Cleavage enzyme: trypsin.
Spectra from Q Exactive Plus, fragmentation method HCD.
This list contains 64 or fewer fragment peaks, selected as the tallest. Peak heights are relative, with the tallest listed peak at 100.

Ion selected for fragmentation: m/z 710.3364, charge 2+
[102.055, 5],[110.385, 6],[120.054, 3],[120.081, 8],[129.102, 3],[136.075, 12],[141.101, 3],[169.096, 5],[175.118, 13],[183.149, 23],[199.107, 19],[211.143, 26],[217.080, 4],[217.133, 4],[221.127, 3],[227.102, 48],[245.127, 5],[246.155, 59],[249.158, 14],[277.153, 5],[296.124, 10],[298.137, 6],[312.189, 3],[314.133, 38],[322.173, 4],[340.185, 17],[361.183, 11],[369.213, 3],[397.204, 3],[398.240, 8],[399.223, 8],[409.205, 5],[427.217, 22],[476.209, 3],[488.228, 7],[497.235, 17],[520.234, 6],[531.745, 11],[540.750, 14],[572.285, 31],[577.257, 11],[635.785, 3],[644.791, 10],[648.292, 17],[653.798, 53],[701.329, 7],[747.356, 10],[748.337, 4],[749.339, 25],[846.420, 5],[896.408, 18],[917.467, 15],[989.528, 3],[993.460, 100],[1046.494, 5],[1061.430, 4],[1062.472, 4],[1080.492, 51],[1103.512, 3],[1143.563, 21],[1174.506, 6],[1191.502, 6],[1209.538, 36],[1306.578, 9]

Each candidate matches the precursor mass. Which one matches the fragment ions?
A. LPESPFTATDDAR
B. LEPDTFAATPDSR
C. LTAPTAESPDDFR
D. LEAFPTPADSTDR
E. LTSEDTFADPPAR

The peptide is LPESPFTATDDAR (A). Matching the b and y ions to the spectrum gives 18 for A, 6 for B, 3 for C, 3 for D and 5 for E.

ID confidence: 90%
Peak identities:
102.055  imm. E
120.081  imm. F
175.118  y1
183.149  a2
199.107  int. PE-CO
211.143  b2
217.080  int. ES
217.133  int. PF-CO
227.102  int. PE
245.127  int. PF
246.155  y2
296.124  int. PES-H2O
312.189  a3
314.133  int. PES
322.173  b3-H2O
340.185  b3
361.183  y3
399.223  a4
409.205  b4-H2O
427.217  b4
476.209  y4
488.228  y9-H2O++
497.235  y9++
531.745  y10-H2O++
540.750  y10++
577.257  y5
644.791  y12-H2O++
648.292  y6
653.798  y12++
701.329  precursor-H2O++
749.339  y7
896.408  y8
993.460  y9
1062.472  y10-H2O
1080.492  y10
1209.538  y11
1306.578  y12
Apparently also in the isolation window: IYPEAVNITEDR (2+), giving b2 277.153, y4 520.234, y6 747.356, y8 917.467, y10 1143.563